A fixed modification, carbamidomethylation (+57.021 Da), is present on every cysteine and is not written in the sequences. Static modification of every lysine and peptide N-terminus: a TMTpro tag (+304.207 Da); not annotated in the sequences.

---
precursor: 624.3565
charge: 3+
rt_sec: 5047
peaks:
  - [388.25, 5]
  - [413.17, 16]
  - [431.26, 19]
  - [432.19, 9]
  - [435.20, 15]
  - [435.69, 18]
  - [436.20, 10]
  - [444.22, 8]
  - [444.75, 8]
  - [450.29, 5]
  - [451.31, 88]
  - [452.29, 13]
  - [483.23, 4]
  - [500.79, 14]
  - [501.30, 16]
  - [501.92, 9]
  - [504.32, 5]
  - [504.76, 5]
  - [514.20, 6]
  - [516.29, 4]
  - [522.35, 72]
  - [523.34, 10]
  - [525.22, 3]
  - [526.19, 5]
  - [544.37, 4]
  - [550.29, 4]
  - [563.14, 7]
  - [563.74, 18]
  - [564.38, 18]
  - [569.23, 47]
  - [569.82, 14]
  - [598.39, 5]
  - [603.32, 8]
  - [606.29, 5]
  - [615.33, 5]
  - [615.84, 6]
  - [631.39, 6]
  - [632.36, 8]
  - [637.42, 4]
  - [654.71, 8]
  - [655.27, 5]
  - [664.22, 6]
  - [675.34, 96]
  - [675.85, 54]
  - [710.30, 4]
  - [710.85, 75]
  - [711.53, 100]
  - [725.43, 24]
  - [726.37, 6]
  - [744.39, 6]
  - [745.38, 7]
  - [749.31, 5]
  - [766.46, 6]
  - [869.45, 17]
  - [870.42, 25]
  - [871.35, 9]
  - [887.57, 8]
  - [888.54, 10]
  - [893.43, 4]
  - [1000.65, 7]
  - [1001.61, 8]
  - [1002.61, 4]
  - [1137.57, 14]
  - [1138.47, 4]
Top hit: AYWPADEIVAK
Confidence in the match: confident, 99%
Elemental formula: C76[13C]14H137N15[15N]4O23
Calculated mass: 1870.0486 Da
Precursor mass error: -0.5 ppm
Bonds covered: 7 of 10
Protein's organism: Streptomyces formicae
Order not fixed by the main ion series: A1-W3, I8-V9
Labelled peaks: 451.31 y1; 452.29 y1 13C; 504.32 y2-H2O; 504.76 b6^2; 522.35 y2; 523.34 y2 13C; 525.22 y7^2; 569.23 b7^2; 603.32 y3-H2O; 675.34 b9^2; 710.85 b10^2; 725.43 b3; 726.37 b3 13C; 893.43 b5; 1137.57 b7; 1138.47 b7 13C

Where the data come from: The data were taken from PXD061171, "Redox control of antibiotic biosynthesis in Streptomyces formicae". The sample analysed here came from Streptomyces formicae. Peptides were generated by digestion with trypsin. For these measurements the instrument was Orbitrap Eclipse and fragmentation was done by CID. Fragment masses are of low resolution, good to about 0.5 m/z.